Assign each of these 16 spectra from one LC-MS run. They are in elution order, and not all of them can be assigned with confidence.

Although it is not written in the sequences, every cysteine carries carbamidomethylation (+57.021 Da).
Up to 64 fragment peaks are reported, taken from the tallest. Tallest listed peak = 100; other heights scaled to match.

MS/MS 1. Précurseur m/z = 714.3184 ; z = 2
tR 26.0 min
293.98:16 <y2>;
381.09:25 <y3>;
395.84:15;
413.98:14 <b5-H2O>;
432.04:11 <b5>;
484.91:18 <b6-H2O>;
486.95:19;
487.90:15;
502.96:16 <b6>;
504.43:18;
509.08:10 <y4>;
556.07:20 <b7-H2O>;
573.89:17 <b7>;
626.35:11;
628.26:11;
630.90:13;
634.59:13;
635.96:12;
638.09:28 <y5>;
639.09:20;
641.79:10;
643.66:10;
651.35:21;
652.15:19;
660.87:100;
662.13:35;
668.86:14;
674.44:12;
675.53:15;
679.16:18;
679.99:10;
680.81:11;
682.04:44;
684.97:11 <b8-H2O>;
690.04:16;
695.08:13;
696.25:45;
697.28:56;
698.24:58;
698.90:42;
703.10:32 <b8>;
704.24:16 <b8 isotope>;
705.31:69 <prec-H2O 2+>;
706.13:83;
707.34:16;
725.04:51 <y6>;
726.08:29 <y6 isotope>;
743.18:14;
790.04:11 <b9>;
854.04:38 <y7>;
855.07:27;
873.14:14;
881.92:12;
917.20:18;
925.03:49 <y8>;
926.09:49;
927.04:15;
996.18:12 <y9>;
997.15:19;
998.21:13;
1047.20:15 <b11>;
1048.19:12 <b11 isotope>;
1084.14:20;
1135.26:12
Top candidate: SADASAAESEQSFK
Certainty: confident
Precursor error: +0.7 ppm | Cleavage: one end was not made by the enzyme | Stretches of unproven order: S1-S5, F13-K14

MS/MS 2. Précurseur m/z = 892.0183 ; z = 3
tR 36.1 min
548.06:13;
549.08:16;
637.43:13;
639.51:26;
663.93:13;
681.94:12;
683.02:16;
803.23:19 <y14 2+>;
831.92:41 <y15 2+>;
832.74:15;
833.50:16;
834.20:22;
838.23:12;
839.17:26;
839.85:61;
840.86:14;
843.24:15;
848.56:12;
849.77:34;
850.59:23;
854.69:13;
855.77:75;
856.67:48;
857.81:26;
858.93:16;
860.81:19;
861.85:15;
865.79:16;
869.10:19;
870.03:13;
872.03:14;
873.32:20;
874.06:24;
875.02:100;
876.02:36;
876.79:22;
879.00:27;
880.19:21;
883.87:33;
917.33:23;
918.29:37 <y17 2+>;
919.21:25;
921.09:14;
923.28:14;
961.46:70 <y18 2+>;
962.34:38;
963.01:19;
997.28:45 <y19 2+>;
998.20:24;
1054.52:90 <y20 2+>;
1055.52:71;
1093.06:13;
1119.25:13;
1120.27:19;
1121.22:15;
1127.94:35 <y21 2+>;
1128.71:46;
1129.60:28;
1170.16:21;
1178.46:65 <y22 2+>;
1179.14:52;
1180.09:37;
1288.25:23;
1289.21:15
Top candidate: TGCTFDASGN[Deamidated]GHCNTGDCGGVLQCK
Certainty: fairly confident
Precursor error: +0.7 ppm | Stretches of unproven order: T1-C3, G9-N10, H12-K25

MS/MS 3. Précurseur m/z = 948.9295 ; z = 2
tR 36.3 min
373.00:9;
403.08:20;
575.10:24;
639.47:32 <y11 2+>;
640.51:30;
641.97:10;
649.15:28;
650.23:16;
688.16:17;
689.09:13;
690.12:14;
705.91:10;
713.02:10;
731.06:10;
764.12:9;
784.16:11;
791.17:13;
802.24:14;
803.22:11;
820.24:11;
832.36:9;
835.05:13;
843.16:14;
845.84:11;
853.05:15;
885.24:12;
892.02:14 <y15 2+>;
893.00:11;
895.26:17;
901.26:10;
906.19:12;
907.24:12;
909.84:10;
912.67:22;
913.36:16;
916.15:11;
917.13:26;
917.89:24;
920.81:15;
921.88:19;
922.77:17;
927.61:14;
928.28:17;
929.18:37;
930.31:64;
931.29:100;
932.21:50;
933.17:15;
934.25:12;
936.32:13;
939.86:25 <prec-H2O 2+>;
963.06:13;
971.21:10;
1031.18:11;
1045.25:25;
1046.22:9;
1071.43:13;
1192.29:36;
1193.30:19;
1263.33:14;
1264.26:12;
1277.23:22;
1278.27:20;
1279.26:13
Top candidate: GGLTCMWQCGGVGMARR
Certainty: doubtful
Other candidates: ASNVTGGNLCM[Oxidation]SDSLEPK at M+1 (doubtful)

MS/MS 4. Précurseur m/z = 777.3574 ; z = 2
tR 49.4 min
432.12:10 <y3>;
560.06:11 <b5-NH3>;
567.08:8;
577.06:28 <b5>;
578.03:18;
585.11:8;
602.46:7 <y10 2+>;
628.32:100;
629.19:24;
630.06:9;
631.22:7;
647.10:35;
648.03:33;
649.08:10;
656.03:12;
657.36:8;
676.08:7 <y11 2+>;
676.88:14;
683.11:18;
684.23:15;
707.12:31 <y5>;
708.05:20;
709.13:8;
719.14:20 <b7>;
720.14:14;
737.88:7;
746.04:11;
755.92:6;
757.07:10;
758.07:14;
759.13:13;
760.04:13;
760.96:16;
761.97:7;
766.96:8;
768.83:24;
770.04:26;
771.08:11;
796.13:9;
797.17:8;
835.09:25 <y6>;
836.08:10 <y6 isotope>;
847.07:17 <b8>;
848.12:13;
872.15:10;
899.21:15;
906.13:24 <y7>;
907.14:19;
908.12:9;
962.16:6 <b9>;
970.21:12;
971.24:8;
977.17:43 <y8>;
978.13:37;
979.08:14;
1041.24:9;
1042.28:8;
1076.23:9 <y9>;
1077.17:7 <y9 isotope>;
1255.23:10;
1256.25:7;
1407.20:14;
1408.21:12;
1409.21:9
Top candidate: SDFQVAAQN[Deamidated]CWVK
Certainty: fairly confident
Precursor error: +1.4 ppm | Stretches of unproven order: S1-D2, W11-K13

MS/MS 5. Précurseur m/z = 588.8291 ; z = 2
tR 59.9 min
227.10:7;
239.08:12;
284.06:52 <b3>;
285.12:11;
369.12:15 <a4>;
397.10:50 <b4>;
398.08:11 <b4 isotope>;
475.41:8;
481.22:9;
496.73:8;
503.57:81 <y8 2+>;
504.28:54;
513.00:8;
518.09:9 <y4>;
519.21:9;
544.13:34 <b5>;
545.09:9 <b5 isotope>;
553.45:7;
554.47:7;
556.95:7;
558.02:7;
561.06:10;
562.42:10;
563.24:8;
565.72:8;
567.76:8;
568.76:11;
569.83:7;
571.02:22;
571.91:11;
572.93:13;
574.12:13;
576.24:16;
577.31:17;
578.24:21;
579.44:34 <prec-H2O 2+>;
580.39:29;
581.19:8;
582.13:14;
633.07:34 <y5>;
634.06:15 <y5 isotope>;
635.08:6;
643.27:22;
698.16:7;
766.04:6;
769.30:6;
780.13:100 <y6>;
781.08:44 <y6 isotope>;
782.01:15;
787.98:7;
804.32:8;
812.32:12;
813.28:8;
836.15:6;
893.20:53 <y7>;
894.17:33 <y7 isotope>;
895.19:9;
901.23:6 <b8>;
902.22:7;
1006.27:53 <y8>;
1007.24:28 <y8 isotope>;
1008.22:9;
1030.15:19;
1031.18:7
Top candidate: AVILFDEIEK
Certainty: confident
Precursor error: -0.1 ppm | Cleavage: one end was not made by the enzyme | Stretches of unproven order: A1-V2, E7-I8, E9-K10

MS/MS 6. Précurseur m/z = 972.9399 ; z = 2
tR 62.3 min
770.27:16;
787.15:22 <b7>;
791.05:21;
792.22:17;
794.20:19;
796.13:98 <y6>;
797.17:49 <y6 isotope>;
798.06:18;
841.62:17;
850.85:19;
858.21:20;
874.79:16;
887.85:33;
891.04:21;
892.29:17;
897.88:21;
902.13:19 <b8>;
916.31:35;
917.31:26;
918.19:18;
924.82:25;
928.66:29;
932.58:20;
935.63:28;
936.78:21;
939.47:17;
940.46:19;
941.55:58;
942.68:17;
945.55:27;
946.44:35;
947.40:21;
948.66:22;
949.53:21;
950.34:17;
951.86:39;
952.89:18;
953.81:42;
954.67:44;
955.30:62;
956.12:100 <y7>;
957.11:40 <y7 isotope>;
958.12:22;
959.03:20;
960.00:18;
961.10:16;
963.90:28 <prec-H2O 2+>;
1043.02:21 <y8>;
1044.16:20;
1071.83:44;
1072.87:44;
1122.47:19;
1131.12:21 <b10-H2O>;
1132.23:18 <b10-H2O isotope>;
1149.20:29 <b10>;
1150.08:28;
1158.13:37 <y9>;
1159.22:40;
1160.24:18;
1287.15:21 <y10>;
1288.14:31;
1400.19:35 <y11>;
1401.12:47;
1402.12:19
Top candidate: ASSWILEDSCPEYM[Oxidation]LK
Certainty: doubtful
Other candidates: ASSWIIEDSCPEYM[Oxidation]LK (doubtful); ASTWIVEDSCPEYM[Oxidation]LK (doubtful)

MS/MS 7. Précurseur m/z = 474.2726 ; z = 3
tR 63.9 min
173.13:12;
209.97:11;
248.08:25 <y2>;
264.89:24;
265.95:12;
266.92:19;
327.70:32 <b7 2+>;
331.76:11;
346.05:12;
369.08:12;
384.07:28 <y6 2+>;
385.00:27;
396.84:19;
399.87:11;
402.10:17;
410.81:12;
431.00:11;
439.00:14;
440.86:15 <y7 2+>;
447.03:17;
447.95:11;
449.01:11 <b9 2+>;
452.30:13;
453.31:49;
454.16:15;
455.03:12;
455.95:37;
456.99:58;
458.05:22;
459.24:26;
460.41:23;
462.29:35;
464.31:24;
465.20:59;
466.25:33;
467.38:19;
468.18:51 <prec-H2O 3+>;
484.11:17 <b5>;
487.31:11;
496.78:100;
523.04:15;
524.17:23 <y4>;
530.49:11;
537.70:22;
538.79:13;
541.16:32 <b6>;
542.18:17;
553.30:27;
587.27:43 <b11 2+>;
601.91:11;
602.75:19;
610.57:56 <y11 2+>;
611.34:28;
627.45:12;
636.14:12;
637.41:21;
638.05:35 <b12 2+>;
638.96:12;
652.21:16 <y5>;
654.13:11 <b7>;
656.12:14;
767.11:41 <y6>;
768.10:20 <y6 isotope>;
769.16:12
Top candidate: TVALVGLDQYITK
Certainty: confident
Precursor error: -1.0 ppm | Cleavage: one end was not made by the enzyme | Stretches of unproven order: T1-V2, A3-V5, Y10-I11

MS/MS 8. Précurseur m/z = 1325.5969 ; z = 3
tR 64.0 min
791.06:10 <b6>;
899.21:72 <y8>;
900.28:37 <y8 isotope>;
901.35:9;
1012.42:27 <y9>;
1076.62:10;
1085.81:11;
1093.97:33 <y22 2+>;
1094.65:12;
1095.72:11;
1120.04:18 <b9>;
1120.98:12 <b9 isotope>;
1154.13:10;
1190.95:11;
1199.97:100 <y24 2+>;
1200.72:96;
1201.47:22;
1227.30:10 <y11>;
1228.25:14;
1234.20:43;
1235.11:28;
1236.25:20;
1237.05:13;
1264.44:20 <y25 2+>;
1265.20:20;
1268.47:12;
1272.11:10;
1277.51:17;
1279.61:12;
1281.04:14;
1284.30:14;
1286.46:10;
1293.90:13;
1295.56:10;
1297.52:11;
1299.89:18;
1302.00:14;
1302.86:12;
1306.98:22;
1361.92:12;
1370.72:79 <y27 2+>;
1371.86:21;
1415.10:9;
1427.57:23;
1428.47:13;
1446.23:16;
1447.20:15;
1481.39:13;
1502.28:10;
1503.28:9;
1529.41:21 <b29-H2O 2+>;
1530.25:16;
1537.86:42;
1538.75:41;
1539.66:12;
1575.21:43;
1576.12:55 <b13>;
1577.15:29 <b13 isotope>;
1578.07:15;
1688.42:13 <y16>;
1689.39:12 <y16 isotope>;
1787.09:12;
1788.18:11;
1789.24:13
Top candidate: RFWGDEAEEN[Deamidated]PDEPDGPSAADGESSTSQLPVDQLSIK
Certainty: tentative
Other candidates: RFWGDEAEENPDEPDGPSAADGESSTSQLPVDQLSIK at M+1 (doubtful); RFWGDEAEENPDEPDGPSAADGESSTSQ[Deamidated]LPVDQLSIK (doubtful)

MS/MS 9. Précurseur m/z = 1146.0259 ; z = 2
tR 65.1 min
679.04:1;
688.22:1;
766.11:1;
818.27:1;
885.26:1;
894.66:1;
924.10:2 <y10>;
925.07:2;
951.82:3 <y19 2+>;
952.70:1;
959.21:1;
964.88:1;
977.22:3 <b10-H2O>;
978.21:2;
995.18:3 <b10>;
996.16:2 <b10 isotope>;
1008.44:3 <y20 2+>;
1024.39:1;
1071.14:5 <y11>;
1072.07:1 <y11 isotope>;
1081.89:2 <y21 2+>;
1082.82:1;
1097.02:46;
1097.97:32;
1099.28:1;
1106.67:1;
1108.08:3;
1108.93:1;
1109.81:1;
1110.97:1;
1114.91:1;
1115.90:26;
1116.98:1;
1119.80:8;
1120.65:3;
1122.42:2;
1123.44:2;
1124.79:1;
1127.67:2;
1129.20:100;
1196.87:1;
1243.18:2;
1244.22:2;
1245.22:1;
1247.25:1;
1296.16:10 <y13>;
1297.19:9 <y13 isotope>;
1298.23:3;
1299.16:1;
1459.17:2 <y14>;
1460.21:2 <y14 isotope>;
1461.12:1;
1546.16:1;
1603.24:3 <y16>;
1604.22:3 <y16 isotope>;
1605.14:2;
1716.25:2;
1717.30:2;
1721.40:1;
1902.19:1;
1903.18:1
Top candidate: GAFIN[Deamidated]ALGSYPQFGTSGSSDDAK
Certainty: leaning

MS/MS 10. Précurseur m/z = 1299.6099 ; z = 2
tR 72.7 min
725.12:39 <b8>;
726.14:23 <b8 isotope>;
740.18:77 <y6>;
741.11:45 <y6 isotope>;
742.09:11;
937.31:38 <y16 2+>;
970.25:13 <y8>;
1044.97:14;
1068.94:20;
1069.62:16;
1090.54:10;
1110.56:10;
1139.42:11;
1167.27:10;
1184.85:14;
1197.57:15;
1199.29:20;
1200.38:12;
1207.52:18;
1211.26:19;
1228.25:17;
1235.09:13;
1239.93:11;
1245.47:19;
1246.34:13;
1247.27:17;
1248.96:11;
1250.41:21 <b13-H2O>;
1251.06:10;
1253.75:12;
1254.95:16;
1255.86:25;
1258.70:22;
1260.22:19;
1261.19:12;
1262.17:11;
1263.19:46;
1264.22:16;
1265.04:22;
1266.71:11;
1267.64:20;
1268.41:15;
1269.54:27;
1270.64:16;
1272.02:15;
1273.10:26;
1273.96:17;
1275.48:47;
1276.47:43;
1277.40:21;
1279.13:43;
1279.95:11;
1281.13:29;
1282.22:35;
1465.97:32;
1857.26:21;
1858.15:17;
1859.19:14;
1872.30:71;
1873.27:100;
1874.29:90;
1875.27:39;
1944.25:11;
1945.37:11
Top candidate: EAPITAAAPPSDFMDIDDPPELER at M+1
Certainty: doubtful

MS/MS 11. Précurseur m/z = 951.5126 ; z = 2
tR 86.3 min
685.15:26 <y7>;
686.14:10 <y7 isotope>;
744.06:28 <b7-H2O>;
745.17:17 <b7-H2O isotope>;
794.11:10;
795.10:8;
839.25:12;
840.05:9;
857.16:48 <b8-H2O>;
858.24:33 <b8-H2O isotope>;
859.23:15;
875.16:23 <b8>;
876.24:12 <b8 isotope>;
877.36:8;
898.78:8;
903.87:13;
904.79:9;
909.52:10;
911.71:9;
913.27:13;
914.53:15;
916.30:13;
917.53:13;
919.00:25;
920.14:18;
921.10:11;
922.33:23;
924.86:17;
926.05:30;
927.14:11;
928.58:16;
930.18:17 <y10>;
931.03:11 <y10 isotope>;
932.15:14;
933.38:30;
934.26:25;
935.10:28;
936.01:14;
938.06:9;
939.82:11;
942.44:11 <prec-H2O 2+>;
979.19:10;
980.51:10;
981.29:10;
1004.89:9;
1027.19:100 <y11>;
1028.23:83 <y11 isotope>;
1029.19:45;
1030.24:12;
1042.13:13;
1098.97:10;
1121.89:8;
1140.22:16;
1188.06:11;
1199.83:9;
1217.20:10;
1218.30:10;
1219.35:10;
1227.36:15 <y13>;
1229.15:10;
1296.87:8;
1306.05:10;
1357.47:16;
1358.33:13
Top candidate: SVFDLISLPGGMPGAATLR
Certainty: tentative

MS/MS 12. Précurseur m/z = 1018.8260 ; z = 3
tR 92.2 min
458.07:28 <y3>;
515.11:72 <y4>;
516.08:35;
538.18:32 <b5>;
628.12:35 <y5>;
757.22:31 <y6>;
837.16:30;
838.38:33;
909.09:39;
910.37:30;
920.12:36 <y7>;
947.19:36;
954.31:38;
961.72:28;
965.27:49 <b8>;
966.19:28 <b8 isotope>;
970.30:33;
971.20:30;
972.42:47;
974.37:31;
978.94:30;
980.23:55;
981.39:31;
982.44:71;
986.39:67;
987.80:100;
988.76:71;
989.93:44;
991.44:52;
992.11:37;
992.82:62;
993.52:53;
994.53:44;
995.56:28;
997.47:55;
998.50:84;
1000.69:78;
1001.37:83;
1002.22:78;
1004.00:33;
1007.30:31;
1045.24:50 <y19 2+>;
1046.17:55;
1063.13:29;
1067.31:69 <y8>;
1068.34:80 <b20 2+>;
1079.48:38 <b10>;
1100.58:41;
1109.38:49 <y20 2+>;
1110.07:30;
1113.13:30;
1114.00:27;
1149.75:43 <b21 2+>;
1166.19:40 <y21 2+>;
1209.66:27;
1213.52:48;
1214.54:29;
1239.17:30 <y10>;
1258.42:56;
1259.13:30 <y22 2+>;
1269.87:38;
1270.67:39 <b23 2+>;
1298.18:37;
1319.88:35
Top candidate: TPLLIWLQGGPGCSSM[Oxidation]TGN[Deamidated]FYELGPWR
Certainty: tentative
Other candidates: TPLLIWLQGGPGCSSM[Oxidation]TGNFYELGPWR at M+1 (doubtful); TPLLIWLQ[Deamidated]GGPGCSSM[Oxidation]TGNFYELGPWR (doubtful)

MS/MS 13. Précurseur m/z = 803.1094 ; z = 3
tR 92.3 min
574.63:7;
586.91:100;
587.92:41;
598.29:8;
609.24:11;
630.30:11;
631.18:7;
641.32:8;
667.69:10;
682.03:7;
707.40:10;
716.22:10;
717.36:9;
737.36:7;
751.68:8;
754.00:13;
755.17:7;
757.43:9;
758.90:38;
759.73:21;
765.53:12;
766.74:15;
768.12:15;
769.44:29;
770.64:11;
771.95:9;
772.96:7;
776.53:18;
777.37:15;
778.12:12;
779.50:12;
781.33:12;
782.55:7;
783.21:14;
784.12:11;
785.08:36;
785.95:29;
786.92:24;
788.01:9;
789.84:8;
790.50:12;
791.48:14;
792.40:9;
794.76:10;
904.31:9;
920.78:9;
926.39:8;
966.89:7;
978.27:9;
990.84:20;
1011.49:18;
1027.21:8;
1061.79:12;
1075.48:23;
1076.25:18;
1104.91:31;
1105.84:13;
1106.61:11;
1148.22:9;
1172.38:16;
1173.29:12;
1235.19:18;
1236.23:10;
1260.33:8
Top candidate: unidentified

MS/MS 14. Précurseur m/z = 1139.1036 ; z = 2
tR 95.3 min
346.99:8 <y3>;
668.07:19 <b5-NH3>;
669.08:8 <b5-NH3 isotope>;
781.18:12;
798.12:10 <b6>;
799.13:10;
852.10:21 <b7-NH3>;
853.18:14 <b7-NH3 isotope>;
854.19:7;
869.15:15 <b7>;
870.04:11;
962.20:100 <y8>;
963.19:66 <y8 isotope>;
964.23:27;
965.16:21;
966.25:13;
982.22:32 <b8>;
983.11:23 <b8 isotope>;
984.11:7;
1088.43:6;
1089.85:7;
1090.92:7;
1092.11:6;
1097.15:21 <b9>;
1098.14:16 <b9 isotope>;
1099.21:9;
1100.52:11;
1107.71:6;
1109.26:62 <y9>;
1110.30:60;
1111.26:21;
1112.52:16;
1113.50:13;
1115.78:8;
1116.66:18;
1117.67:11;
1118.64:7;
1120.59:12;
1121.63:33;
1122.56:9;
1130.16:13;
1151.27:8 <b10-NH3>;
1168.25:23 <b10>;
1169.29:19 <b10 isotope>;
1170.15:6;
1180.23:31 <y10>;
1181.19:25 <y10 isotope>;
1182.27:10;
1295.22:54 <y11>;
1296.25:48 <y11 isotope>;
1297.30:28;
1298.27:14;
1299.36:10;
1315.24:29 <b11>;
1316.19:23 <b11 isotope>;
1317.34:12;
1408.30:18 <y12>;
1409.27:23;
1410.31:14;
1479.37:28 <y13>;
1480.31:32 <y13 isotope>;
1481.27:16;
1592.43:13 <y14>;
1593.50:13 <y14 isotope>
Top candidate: QIEQWLALDAFPYELIATR
Certainty: fairly confident
Precursor error: +3.7 ppm | Cleavage: one end was not made by the enzyme | Stretches of unproven order: Q1-W5, P12-I16, A17-R19

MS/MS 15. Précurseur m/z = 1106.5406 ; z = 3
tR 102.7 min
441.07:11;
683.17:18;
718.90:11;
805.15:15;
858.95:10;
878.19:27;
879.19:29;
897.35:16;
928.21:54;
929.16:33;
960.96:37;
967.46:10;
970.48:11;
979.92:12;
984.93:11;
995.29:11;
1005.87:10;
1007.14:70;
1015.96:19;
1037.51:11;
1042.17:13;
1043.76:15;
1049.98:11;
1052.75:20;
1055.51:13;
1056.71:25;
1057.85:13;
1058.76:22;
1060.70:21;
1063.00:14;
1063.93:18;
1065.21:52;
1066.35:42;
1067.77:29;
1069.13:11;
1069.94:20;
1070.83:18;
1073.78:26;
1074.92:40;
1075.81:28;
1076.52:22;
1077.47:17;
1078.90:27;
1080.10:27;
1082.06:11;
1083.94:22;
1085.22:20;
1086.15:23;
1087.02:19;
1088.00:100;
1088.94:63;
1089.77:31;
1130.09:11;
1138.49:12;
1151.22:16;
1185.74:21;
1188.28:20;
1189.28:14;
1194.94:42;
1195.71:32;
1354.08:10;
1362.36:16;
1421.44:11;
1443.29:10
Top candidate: unknown

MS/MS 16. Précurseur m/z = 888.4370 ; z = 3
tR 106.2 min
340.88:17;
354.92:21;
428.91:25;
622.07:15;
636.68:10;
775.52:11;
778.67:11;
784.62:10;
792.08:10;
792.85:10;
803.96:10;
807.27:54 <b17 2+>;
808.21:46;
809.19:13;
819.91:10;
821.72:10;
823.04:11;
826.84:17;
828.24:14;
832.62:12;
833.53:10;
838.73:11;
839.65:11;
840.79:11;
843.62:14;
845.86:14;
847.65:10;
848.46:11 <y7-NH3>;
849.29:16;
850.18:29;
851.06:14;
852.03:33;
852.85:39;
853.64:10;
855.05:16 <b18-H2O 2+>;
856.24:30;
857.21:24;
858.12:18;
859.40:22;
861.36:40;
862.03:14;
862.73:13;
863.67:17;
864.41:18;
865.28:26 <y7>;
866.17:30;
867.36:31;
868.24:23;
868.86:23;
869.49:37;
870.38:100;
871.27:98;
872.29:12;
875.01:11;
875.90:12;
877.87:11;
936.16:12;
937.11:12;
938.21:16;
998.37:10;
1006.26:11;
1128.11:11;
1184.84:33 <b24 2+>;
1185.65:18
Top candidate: N[Deamidated]SGM[Oxidation]ADGGPVAANINNLLAGWTQVFK at M+1
Certainty: doubtful
Other candidates: NSGM[Oxidation]ADGGPVAAN[Deamidated]INNLLAGWTQVFK at M+1 (doubtful); NSGM[Oxidation]ADGGPVAANIN[Deamidated]NLLAGWTQVFK at M+1 (doubtful); NSGM[Oxidation]ADGGPVAANINN[Deamidated]LLAGWTQVFK at M+1 (doubtful)

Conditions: Protein cleavage by trypsin. The technique used to fragment the peptides was CID. Fragment masses are of low resolution, good to about 0.5 m/z.